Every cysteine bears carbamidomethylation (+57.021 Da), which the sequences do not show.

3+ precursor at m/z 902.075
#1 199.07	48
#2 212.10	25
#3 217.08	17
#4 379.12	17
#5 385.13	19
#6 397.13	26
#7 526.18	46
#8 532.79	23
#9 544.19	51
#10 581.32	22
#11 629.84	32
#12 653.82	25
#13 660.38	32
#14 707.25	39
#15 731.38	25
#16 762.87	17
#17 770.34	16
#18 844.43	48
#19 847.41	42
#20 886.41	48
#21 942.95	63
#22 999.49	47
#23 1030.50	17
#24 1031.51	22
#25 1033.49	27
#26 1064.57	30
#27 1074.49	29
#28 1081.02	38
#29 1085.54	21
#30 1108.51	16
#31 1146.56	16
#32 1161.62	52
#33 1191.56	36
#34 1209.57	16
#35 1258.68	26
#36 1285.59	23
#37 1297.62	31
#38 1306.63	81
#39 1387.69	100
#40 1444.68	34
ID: [-17.0265]-QDTSEYIISCHPVGTDEEPLQFR (90%)
PTMs: cyclisation to pyroglutamate on the N-terminus
Intensity explained: 49%
Bonds covered: 9 of 22
Neutral mass: 2703.203 Da
What each peak is:
- a2, 199.07
- internal DT, 217.08
- internal SCH, 385.13
- b4-H2O, 397.13
- b5-H2O, 526.18
- b5, 544.19
- y5, 660.38
- b6, 707.25
- y13++, 762.87
- y15++, 886.41
- y16++, 942.95
- y17++, 999.49
- y8, 1033.49
- y18++, 1081.02
- y10, 1191.56
- y12, 1387.69

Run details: The sample originates from Homo sapiens. Conditions of this sample: material: lung tissue; clinical group: lung adenocarcinoma tumor; method: nanoLC-MS/MS, Q Exactive Plus, data-dependent, label-free. Tandem mass spectra were obtained by HCD.